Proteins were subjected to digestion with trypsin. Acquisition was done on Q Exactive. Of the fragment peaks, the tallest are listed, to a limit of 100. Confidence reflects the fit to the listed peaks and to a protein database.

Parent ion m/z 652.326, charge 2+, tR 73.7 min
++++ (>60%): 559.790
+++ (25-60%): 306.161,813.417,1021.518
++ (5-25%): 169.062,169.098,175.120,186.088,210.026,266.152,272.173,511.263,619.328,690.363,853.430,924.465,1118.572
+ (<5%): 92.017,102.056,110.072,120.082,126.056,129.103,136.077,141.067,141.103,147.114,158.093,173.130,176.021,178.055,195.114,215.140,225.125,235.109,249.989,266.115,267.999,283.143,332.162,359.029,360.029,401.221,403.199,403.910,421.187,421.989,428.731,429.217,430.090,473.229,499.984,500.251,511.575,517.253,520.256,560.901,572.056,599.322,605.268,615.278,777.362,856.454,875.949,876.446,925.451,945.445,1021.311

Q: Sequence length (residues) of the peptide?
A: 12 residues long.

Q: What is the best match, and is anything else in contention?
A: ANPPAYAVVDMR
Estimated confidence: very strong, 99%

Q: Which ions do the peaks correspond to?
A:
y1	175.120
y2	306.161
y3	421.187
y4	520.256
y5	619.328
y6	690.363
y7	853.430
y8	924.465
y9	1021.518
y9 2+	511.263
y10	1118.572
y10 2+	559.790
b2	186.088
b3	283.143
b2-NH3	169.062
b3-NH3	266.115
a2	158.093
internal PA-CO	141.103
internal PA	169.098
internal PP	195.114
internal AY	235.109
internal PPA	266.152
internal PAY	332.162
internal PAYA	403.199
internal PPAY	429.217
internal PPAYA	500.251
internal PPAYAV	599.322
immonium Y	136.077

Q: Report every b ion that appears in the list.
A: b2 and b3.